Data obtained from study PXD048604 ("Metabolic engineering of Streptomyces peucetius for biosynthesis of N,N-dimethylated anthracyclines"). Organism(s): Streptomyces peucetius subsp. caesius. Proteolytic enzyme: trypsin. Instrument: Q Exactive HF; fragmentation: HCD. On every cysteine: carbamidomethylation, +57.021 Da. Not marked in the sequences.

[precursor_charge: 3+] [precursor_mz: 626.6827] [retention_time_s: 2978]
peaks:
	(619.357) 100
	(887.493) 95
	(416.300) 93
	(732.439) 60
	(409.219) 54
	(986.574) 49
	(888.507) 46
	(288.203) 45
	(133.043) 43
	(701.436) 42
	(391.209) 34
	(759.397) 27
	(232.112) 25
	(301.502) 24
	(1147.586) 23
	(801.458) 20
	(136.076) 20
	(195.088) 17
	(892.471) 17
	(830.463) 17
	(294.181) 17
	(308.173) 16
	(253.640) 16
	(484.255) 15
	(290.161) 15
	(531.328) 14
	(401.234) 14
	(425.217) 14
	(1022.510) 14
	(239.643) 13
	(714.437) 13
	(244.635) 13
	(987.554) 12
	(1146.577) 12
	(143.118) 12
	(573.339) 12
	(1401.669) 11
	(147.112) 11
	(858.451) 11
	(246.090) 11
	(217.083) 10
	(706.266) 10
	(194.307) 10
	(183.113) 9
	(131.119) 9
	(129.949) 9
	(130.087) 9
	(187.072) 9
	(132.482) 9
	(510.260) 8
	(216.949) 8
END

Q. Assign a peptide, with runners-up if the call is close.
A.
* HGLTPILCVGEGLDIRK (confident)

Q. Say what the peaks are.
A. 619.357 b6, 887.493 y8, 416.300 y3, 732.439 b7, 409.219 b4, 986.574 y9, 133.043 immonium C(cam), 701.436 y6, 391.209 b4-H2O, 195.088 b2, 892.471 b8, 830.463 y7, 308.173 b3, 253.640 b5²⁺, 290.161 b3-H2O, 531.328 y4, 714.437 b7-H2O, 244.635 b5-H2O²⁺, 1146.577 y10, 147.112 y1, 130.087 y1-NH3, 187.072 int(GE)

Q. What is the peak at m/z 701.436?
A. The peak at m/z 701.436 is the ion y6, which here means the last 6 residues (GLDIRK), charge 1+.

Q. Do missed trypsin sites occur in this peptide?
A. The sequence shows 1: after R16.

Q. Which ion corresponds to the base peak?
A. Assignment for m/z 619.357: b6, i.e. the first 6 residues (HGLTPI), charge 1+.

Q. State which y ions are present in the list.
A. y1, y3, y4, y6, y7, y8, y9 and y10.